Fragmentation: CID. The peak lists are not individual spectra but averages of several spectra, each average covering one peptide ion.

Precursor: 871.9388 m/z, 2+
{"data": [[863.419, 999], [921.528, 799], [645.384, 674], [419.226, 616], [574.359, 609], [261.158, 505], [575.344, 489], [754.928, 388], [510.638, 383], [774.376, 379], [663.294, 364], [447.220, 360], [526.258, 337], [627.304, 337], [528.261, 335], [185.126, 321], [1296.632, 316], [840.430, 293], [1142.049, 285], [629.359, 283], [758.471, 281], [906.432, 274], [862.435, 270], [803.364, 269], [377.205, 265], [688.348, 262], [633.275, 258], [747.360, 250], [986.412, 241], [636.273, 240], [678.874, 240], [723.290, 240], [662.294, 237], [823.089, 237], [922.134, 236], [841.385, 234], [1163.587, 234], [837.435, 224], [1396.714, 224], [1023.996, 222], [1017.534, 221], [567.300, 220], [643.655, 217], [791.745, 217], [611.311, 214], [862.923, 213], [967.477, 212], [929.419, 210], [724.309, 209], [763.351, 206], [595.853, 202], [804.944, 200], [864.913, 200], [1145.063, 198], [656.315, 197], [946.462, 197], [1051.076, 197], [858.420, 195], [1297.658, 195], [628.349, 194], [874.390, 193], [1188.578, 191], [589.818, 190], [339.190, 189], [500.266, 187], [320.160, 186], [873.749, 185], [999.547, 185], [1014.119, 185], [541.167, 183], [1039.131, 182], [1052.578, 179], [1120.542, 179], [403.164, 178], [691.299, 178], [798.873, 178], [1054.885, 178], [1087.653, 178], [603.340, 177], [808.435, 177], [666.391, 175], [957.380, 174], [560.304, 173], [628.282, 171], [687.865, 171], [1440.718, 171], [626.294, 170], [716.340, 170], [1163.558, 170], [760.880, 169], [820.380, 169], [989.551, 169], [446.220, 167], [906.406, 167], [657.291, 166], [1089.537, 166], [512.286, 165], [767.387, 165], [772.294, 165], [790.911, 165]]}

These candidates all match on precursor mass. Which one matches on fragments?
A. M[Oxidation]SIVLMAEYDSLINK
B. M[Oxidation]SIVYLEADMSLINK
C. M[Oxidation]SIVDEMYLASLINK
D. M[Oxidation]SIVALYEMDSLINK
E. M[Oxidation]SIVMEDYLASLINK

Answer: C (M[Oxidation]SIVDEMYLASLINK).

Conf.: secure, 99%
Fragment annotation: 261.16 is y2, 574.36 is y5, 645.38 is y6, 758.47 is y7, 921.53 is y8, 1052.58 is y9, 1296.63 is y11, 754.93 is y13^2, 447.22 is b4, 691.30 is b6, 628.35 is y6-17, 1163.59 is y10-18, 627.30 is b6-64, 320.16 is a3, 419.23 is a4, 663.29 is a6, 862.92 is precursor-18^2, 863.42 is precursor-17^2